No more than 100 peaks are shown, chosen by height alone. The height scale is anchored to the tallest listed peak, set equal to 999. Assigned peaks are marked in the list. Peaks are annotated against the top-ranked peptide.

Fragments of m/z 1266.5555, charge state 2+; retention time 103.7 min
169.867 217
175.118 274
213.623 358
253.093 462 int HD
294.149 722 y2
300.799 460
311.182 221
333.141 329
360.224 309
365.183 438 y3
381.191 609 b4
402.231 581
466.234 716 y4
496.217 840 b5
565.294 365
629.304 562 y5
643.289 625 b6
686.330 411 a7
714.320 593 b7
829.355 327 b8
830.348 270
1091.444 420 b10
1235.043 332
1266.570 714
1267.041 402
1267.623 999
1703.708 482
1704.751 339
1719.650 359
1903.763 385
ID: GSVHDFADFDANQDAEALYTAM(ox)K
Assignment confidence: 90%
Molecular formula: C109H158N28O40S; Mass error: +2.1 ppm; Explained intensity: 48%; Bonds covered: 10 of 22; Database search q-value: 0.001; Observed mass: 2531.096 Da; Order not shown by the fragments: G1-H4, F9-D10, A11-L18, M22-K23

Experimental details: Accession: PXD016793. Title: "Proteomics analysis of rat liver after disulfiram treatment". Biological source: Rattus norvegicus. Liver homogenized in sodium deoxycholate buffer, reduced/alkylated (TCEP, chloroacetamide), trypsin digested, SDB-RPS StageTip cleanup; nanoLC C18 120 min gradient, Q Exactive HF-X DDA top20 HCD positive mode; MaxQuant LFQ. Conditions of this sample: strain: Sprague-Dawley; material: liver; treatment: disulfiram; dose: 100 mg/kg body weight; medium: standard diet; time: 12 weeks. Enzyme: trypsin. Fragmentation method: HCD.